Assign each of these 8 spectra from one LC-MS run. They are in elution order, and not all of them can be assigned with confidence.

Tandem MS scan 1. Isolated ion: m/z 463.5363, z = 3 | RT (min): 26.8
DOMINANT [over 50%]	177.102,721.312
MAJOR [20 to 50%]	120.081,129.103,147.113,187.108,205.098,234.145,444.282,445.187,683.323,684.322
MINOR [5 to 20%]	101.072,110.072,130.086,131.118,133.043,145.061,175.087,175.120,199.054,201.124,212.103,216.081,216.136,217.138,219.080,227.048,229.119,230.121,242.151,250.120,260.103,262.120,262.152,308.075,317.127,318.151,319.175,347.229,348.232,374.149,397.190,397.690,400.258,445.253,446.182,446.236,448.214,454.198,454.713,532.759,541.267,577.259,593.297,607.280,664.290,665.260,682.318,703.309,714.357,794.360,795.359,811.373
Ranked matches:
1) C(cam)M(ox)QDQEHPSIK [60%]
2) other [40%]
Marked peaks: y1 at 147.113 | y3 at 347.229 | y4 at 444.282 | y9^2 at 541.267 | b2 at 308.075 | y1-18 at 129.103 | y1-17 at 130.086 | y9-17^2 at 532.759 | a1 at 133.043 | immonium Q at 101.072 | immonium H at 110.072

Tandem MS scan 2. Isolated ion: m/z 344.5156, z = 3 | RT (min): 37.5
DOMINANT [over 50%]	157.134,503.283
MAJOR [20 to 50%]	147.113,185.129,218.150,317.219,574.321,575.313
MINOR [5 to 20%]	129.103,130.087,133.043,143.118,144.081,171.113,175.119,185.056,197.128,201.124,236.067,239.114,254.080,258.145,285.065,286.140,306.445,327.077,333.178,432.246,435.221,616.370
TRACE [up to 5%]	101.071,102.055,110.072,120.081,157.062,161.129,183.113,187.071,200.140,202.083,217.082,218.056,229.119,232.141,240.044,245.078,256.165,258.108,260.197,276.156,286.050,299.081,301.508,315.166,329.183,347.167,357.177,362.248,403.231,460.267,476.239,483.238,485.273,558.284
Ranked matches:
1) KAEQELGEK [85%]
2) other [15%]
Intensity explained: 15%
Marked peaks: y1 at 147.113 | y2 at 276.156 | y3 at 333.178 | b2 at 200.140 | b3 at 329.183 | y1-18 at 129.103 | y1-17 at 130.087 | y2-18 at 258.145 | y3-18 at 315.166 | y5-17 at 558.284 | b2-17 at 183.113 | immonium Q at 101.071 | immonium E at 102.055

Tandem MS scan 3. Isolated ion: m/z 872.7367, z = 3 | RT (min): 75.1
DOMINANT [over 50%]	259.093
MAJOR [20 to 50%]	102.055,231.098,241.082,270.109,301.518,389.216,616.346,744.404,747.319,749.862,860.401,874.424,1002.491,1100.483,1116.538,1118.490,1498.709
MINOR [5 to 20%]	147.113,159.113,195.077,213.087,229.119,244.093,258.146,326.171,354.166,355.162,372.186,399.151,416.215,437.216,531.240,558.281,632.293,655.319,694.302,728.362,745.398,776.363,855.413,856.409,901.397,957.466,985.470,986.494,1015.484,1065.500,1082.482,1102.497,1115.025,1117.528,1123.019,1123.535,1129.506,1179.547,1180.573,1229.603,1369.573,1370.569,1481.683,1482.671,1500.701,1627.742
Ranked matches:
1) EEIDTDTK(cam)EPGDLNEEQNLNQK [70%]
2) other [30%]
Marked peaks: y1 at 147.113 | y3 at 389.216 | y5 at 616.346 | y6 at 744.404 | y8 at 1002.491 | y9 at 1116.538 | y10 at 1229.603 | y13 at 1498.709 | y13^2 at 749.862 | y14 at 1627.742 | y16^2 at 957.466 | y18^2 at 1065.500 | y19^2 at 1123.019 | y20^2 at 1179.547 | b2 at 259.093 | b9 at 1118.490 | b12^2 at 694.302 | y2-17 at 258.146 | y3-17 at 372.186 | y7-17 at 856.409 | y8-17 at 985.470 | y13-17 at 1481.683 | b2-18 at 241.082 | b3-18 at 354.166 | b9-18 at 1100.483 | b12-18 at 1369.573 | b12-17 at 1370.569 | b13-18 at 1482.671 | a1 at 102.055 | a2 at 231.098 | int(ID) at 229.119 | int(NE) at 244.093 | int(PGD) at 270.109 | int(EPGD) at 399.151 | int(TK(cam)E) at 416.215 | int(DTK(cam)E) at 531.240

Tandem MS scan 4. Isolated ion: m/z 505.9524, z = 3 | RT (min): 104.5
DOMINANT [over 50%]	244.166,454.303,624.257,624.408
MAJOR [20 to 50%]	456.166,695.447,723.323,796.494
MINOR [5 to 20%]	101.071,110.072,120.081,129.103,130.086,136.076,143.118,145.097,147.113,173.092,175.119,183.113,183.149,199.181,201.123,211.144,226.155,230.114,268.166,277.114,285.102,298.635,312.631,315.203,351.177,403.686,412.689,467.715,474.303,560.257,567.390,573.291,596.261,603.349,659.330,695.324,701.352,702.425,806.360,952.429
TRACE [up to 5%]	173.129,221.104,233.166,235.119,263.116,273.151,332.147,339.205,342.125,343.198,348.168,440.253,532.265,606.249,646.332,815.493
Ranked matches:
1) HH(cam)QLQLVESIVR [20%]
2) H(cam)HQLQLVESIVR [15%]
3) other [65%]
The peaks do not settle the modification site.
Marked peaks (first sequence): y1 at 175.119 | y4 at 474.303 | y5 at 603.349 | y6 at 702.425 | y7 at 815.493 | b2 at 332.147 | b4 at 573.291 | b5 at 701.352 | b5^2 at 351.177 | y6-17^2 at 343.198 | immonium Q at 101.071 | immonium H at 110.072

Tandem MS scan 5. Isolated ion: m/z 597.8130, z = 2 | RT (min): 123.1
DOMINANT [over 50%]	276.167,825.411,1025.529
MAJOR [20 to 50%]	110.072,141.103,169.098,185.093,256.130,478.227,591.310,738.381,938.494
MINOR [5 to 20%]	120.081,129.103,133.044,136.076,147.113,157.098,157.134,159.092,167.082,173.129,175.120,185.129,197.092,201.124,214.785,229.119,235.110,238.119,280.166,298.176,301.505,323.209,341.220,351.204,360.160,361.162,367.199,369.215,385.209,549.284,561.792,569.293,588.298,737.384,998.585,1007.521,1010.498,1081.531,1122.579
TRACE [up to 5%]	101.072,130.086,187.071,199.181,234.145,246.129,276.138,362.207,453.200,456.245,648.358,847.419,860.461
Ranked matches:
1) APSLSFLSDTR selected as M+1 [99%]
Intensity explained: 75%; Protein: Fibronectin type III domain-containing protein 3B (FNDC3B, A0A8V0Z6T3)
Marked peaks: y1 at 175.120 | y2 at 276.167 | y4 at 478.227 | y5 at 591.310 | y6 at 738.381 | y7 at 825.411 | y8 at 938.494 | y9 at 1025.529 | y10 at 1122.579 | y10^2 at 561.792 | b2 at 169.098 | b3 at 256.130 | b4 at 369.215 | b5 at 456.245 | y9-18 at 1007.521 | b3-18 at 238.119 | b4-18 at 351.204 | a2 at 141.103 | a4 at 341.220 | int(PS-28) at 157.098 | int(PS-18) at 167.082 | int(SL-28) at 173.129 | int(PS) at 185.093 | int(SL) at 201.124 | int(SF) at 235.110 | int(PSL-18) at 280.166 | int(PSL) at 298.176 | int(PSLS) at 385.209 | immonium F at 120.081

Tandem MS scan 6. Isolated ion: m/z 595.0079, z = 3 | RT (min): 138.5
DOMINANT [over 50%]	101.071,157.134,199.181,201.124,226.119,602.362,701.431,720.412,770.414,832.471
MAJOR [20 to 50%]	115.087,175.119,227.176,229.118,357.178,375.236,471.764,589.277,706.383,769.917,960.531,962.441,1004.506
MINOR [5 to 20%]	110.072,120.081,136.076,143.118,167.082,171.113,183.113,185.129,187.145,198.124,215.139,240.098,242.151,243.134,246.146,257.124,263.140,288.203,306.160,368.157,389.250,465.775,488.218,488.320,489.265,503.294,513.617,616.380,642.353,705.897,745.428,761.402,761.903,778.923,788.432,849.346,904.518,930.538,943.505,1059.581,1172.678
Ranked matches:
1) LIQQQLEK(cam)ELNTLR [90%]
Intensity explained: 30%
Marked peaks: y1 at 175.119 | y2 at 288.203 | y3 at 389.250 | y4 at 503.294 | y5 at 616.380 | y6 at 745.428 | y7 at 930.538 | y7^2 at 465.775 | y8 at 1059.581 | y9 at 1172.678 | y12^2 at 778.923 | b2 at 227.176 | y10-17^2 at 642.353 | y11-18^2 at 705.897 | y11-17^2 at 706.383 | y12-18^2 at 769.917 | y12-17^2 at 770.414 | a2 at 199.181 | int(ELN) at 357.178 | immonium Q at 101.071

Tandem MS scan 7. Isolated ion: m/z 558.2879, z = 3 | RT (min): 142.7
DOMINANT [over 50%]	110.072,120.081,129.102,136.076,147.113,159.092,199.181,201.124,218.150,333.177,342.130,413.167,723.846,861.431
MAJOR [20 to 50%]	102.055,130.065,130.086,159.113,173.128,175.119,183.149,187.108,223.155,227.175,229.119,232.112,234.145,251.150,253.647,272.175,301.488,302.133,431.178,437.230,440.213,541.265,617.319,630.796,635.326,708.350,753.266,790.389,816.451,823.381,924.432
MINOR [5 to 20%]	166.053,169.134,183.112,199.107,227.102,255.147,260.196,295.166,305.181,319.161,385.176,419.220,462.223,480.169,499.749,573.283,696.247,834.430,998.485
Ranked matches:
1) LLSVDFHALEQDASK [99%]
Intensity explained: 34%
Marked peaks: y1 at 147.113 | y2 at 234.145 | y3 at 305.181 | y7 at 790.389 | y8 at 861.431 | y9 at 998.485 | y9^2 at 499.749 | y10^2 at 573.283 | y11^2 at 630.796 | y13^2 at 723.846 | b2 at 227.175 | y1-18 at 129.102 | y1-17 at 130.086 | a2 at 199.181 | int(SVD) at 302.133 | immonium E at 102.055 | immonium H at 110.072 | immonium F at 120.081

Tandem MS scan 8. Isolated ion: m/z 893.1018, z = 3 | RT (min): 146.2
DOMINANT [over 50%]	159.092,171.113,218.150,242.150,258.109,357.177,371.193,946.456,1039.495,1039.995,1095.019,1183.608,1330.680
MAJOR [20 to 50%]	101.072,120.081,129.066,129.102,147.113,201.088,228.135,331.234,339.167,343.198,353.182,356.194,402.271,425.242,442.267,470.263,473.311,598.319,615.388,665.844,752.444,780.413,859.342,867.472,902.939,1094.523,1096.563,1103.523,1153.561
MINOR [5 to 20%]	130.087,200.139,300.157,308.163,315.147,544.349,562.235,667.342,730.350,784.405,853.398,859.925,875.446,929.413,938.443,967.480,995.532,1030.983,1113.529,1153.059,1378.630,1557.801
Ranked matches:
1) LGAEVQWSSC(cam)NIFSTQDHAAAAIAK selected as M+2 [99%]
Intensity explained: 84%
Marked peaks: y1 at 147.113 | y2 at 218.150 | y3 at 331.234 | y4 at 402.271 | y5 at 473.311 | y6 at 544.349 | y7 at 615.388 | y8 at 752.444 | y9 at 867.472 | y10 at 995.532 | y12 at 1183.608 | y13 at 1330.680 | y13^2 at 665.844 | y15 at 1557.801 | y17^2 at 902.939 | y18^2 at 946.456 | y19^2 at 1039.495 | y20^2 at 1103.523 | y21^2 at 1153.059 | b2 at 171.113 | b3 at 242.150 | b4 at 371.193 | b5 at 470.263 | b6 at 598.319 | b7 at 784.405 | y1-18 at 129.102 | y1-17 at 130.087 | y2-18 at 200.139 | y19-17^2 at 1030.983 | y20-18^2 at 1094.523 | y20-17^2 at 1095.019 | b4-18 at 353.182 | a4 at 343.198 | a5 at 442.267 | int(GA) at 129.066 | int(AE) at 201.088 | int(VQ) at 228.135 | int(GAE) at 258.109 | int(AEV) at 300.157 | int(QW) at 315.147 | int(EVQ-18) at 339.167 | int(EVQ) at 357.177 | immonium Q at 101.072 | immonium F at 120.081 | immonium W at 159.092 | y19^2+i at 1039.995 | y21^2+i at 1153.561

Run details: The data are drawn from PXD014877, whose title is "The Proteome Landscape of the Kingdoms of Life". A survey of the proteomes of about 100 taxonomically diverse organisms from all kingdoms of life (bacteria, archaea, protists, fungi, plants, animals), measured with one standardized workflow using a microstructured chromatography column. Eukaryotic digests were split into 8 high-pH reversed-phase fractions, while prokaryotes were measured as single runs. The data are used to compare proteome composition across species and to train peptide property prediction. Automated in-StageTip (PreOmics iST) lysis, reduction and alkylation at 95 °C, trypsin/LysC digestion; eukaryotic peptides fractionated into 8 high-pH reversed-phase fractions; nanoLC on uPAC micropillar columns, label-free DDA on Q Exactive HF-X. Sample conditions: organism: Gallus gallus; fraction: high-pH fraction 7. Peptides were produced with trypsin as the protease. The data were collected using HCD fragmentation.